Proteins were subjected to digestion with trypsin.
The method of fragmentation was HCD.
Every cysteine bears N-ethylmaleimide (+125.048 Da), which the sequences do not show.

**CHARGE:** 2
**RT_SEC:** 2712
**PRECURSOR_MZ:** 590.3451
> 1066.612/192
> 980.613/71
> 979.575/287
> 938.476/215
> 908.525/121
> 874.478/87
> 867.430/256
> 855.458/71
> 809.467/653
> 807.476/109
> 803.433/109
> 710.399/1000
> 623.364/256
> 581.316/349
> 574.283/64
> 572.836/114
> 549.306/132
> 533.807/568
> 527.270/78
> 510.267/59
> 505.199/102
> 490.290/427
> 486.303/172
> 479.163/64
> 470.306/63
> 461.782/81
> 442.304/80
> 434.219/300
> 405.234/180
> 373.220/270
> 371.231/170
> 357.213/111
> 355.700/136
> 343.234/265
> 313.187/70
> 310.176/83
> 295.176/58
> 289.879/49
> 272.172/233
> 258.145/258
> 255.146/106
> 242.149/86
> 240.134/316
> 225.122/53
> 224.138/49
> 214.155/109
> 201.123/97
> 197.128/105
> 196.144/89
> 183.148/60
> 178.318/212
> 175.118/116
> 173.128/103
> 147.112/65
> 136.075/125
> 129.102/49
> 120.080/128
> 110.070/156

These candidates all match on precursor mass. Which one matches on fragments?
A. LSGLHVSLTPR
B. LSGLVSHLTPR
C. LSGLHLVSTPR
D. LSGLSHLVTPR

B
b and y ion matches: 16 for A, 20 for B, 15 for C and 15 for D.

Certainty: 0.99
Assigned peaks:
mz,ion
110.070,Imm-H
173.128,a2
175.118,y1
201.123,b2
240.134,b3-H2O
255.146,y2-NH3
258.145,b3
272.172,y2
343.234,a4
355.700,y6^2
357.213,int. SGLV
371.231,b4
373.220,y3
405.234,y7^2
442.304,a5
461.782,y8^2
470.306,b5
486.303,y4
490.290,y9^2
533.807,y10^2
623.364,y5
710.399,y6
807.476,b8
809.467,y7
908.525,b9
979.575,y9
1066.612,y10